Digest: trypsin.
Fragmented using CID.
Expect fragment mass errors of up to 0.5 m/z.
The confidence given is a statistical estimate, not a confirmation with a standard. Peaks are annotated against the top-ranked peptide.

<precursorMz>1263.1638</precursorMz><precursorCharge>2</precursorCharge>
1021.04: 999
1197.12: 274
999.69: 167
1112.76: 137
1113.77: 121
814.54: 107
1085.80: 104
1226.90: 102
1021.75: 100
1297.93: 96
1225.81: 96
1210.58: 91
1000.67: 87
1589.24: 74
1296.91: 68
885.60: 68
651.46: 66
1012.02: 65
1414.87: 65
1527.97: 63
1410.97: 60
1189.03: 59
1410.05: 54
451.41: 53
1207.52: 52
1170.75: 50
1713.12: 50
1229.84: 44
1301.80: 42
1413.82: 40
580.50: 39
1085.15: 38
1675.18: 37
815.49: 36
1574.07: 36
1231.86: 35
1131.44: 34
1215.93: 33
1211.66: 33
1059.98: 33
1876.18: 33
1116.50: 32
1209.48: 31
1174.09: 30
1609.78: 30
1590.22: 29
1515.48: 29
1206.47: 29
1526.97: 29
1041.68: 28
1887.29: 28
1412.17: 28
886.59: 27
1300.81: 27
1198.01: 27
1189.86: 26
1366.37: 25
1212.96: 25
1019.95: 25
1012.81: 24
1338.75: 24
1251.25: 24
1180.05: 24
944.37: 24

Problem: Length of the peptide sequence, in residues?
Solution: Its length is 21 residues.

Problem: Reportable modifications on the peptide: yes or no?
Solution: Yes. Modification entry: a TMTpro tag on K21.

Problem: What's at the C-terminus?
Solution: It is lysine (K).

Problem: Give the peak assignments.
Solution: [(451.41, "y1"), (580.50, "y2"), (651.46, "y3"), (814.54, "y4"), (815.49, "y4 13C"), (885.60, "y5"), (886.59, "y5 13C"), (999.69, "y6"), (1000.67, "y6 13C"), (1021.04, "y16^2"), (1085.15, "y17^2"), (1112.76, "y7"), (1113.77, "y7 13C"), (1116.50, "b11"), (1225.81, "y8"), (1296.91, "y9"), (1300.81, "b13"), (1410.05, "y10"), (1413.82, "b14"), (1526.97, "b15")]

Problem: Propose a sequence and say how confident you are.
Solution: DAGIEPGPDTYLALLNAYAEK[TMTpro]
Probability: 0.99
Other possibilities: none close

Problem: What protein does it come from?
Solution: Leucine-rich PPR motif-containing protein, mitochondrial (LRPPRC, P42704), residues 260 to 280.